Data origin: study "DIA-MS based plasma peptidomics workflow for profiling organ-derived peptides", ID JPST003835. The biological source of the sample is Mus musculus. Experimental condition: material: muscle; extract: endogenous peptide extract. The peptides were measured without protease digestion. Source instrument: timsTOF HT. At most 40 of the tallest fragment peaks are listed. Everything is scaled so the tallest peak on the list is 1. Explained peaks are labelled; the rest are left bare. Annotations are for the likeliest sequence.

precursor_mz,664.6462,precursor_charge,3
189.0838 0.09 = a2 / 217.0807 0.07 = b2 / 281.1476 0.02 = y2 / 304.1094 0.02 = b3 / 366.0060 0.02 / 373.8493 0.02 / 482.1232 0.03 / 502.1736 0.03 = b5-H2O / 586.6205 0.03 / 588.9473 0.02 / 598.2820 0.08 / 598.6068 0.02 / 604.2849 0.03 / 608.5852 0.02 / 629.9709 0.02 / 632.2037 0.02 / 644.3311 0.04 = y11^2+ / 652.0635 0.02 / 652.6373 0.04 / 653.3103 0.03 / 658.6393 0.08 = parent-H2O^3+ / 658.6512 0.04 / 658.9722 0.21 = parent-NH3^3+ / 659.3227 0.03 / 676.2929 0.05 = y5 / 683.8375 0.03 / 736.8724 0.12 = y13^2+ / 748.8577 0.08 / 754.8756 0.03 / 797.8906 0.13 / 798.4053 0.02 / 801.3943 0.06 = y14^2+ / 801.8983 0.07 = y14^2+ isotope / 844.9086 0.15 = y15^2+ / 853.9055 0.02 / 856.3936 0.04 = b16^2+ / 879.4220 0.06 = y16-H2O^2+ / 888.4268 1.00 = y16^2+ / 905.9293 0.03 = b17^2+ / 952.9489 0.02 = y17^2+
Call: SESSEANSPKSIVHEEVY
ID confidence: very high
Next best: nothing close
Theoretical neutral mass: 1990.9120 Da
Mass error: +2.4 ppm
Explained intensity: 73%
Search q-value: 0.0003